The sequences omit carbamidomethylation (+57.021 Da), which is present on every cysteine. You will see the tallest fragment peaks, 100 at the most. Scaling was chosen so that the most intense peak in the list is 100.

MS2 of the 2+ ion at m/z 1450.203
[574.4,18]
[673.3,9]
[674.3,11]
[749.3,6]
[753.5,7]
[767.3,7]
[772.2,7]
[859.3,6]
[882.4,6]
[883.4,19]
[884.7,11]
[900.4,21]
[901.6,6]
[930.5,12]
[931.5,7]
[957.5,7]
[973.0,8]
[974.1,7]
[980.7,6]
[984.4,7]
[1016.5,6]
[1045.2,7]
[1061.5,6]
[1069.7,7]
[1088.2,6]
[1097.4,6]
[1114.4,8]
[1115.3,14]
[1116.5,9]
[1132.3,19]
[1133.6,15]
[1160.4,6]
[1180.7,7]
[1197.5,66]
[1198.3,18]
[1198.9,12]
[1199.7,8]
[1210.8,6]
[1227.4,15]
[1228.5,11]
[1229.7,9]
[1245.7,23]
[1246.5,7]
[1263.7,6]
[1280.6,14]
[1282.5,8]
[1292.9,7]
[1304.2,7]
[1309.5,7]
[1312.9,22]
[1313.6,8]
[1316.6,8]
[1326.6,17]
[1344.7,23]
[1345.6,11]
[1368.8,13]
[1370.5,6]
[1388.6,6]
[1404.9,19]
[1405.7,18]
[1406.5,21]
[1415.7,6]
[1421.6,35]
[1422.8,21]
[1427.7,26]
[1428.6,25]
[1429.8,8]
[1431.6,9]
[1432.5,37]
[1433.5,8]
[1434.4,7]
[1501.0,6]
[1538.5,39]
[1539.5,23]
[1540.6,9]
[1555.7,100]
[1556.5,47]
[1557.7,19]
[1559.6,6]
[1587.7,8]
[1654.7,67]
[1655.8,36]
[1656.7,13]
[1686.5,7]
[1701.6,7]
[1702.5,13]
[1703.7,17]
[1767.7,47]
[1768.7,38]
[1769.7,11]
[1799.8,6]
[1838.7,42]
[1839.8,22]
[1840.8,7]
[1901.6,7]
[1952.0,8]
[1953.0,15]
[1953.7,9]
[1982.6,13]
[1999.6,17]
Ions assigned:
* 574.4 = y5
* 673.3 = y6
* 772.2 = y7
* 900.4 = y8
* 1197.5 = y11
* 1427.7 = y13
* 1555.7 = y14
* 1654.7 = y15
* 1767.7 = y16
* 1838.7 = y17
* 1952.0 = y18
* 1313.6 = y23++
* 1061.5 = b9
* 1132.3 = b10
* 1344.7 = b12
* 1587.7 = b14
* 1702.5 = b15
* 1799.8 = b16
* 1999.6 = b18
* 882.4 = y8-H2O
* 883.4 = y8-NH3
* 767.3 = b7-H2O
* 1114.4 = b10-H2O
* 1115.3 = b10-NH3
* 1227.4 = b11-H2O
* 1326.6 = b12-H2O
* 1982.6 = b18-NH3
* 1316.6 = a12
* 1559.6 = a14
* 901.6 = y8 M+1
* 1116.5 = b10-NH3 M+1
* 1198.3 = y11 M+1
* 1345.6 = b12 M+1
* 1428.6 = y13 M+1
* 1556.5 = y14 M+1
* 1655.8 = y15 M+1
* 1703.7 = b15 M+1
* 1768.7 = y16 M+1
* 1839.8 = y17 M+1
Possible peptides:
1) SADNM(ox)YSYLALVQDDPTVQVVNNAQK, probability 0.99
Modified residues: oxidation on M5 | Backbone bonds with an ion: 14 of 25 | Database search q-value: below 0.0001 | Organism: Escherichia coli | Observed mass: 2898.391 Da | Order not shown by the fragments: S1-D3, N4-Y8, T17-V18, N22-K26

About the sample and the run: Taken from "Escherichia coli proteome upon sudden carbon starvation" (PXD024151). The sample under study is from Escherichia coli. Experimental condition: material: cells. The peptides result from digestion with trypsin. Spectra were recorded on LTQ Orbitrap Elite using CID fragmentation. Expect fragment mass errors of up to 0.5 m/z.